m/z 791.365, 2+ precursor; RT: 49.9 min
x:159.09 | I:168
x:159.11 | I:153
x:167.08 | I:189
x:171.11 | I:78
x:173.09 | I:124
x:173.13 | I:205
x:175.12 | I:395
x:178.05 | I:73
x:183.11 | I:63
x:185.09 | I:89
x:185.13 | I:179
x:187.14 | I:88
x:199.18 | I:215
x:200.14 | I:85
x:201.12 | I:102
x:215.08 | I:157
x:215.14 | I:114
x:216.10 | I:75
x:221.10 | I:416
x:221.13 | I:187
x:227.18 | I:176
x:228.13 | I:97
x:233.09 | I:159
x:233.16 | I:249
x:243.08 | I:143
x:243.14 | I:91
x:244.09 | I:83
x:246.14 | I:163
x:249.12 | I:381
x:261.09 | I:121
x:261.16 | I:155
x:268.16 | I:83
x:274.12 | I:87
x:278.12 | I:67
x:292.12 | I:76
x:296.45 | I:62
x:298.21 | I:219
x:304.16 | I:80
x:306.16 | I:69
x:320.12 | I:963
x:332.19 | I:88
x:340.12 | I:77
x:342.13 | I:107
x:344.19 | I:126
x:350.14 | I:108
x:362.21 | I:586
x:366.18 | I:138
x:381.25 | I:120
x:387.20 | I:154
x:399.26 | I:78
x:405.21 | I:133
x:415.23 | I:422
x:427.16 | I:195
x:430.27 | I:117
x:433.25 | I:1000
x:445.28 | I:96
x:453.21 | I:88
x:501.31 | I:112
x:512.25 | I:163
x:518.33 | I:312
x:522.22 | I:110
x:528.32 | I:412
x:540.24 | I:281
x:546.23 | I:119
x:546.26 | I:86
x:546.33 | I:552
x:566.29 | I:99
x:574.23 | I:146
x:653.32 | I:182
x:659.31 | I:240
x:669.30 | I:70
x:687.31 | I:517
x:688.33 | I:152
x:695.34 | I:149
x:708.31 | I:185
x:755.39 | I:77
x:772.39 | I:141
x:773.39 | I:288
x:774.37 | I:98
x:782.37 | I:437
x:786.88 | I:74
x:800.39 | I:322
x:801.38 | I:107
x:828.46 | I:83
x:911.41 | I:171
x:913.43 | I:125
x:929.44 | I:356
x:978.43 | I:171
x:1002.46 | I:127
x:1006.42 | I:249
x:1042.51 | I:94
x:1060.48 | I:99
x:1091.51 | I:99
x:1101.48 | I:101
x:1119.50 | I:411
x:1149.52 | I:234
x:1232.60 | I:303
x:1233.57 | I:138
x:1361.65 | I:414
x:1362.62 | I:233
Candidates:
- GDFLFSSDHLIEMA [high]
Elemental formula: C71H104N16O23S; Intensity explained: 15%; Bonds covered: 6 of 13; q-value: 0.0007; From protein: Unconventional myosin-Ib (MYO1B, O43795); Organism: Homo sapiens; Neutral mass: 1580.715 Da; Peptide ends: one end was not made by the enzyme
What each peak is: b(3) = 320.12; y(2) = 221.10; b(11) = 1232.60; b(9) = 1006.42; y(10) = 1149.52; int(SSDH) = 427.16; a(9) = 978.43; y(9) = 1002.46; y(3) = 350.14; int(SDHL) = 453.21; int(SDH) = 340.12

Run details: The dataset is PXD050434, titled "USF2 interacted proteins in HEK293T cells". The sample originates from Homo sapiens. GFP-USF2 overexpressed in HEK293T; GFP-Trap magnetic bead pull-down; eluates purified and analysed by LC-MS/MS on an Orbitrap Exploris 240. Conditions of this sample: strain: HEK293T; material: cells; genotype: overexpression of GFP-USF2; treatment: GFP-Trap pull-down (bait GFP-USF2); extract: GFP-Trap eluate. enzyme=trypsin. Fragmentation by HCD; spectra measured on Orbitrap Exploris 240.